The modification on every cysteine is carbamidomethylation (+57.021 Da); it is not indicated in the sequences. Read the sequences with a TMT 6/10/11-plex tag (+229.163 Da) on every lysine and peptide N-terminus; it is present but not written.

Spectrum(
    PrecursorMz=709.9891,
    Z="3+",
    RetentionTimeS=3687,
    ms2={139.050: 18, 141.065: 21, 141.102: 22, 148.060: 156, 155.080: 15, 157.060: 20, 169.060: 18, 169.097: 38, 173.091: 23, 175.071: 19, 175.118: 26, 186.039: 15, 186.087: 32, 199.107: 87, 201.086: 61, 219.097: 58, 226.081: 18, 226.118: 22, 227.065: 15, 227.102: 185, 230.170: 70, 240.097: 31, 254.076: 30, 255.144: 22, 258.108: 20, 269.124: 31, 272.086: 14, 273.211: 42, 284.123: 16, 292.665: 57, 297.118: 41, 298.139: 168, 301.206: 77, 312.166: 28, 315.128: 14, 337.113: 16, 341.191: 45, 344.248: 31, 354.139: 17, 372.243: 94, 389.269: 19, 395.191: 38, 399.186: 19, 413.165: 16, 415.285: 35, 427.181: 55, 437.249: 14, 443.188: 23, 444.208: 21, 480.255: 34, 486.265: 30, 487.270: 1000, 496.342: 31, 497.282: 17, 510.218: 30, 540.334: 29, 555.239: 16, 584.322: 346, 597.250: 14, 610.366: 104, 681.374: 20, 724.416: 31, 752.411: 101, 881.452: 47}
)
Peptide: AADPPAEN[+0.9840]SSAPEAEQGGAE 0.65 or AADPPAENSSAPEAEQ[+0.9840]GGAE 0.10
The doubt is over which residue is modified.
Observed mass: 2126.945 Da
Assignments for the first candidate: 141.102 internal PA-CO, 148.060 y1, 157.060 internal SS-H2O, 169.097 internal PA, 175.071 internal SS, 186.087 internal QG, 199.107 internal PE-CO, 201.086 y2-H2O, 219.097 y2, 227.102 internal PE, 230.170 cleaved tag, 258.108 y3-H2O, 273.211 a1, 284.123 internal ADP, 298.139 internal PAE, 301.206 b1, 315.128 y4-H2O, 344.248 a2, 372.243 b2, 395.191 internal PPAE, 413.165 internal PAEN[+0.9840], 427.181 internal PEAE, 443.188 y5-H2O, 487.270 b3, 510.218 internal PPAEN[+0.9840], 555.239 internal PEAEQ, 584.322 b4, 597.250 internal PPAEN[+0.9840]S, 681.374 b5, 724.416 a6, 752.411 b6, 881.452 b7

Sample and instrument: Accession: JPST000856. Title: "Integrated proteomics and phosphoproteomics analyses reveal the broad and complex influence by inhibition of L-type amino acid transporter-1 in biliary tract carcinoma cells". The sample was taken from Homo sapiens. Sample conditions: strain: KKU-055; material: biliary tract cancer cells; extract: whole proteome. Protease used: trypsin. For these measurements the instrument was Q Exactive.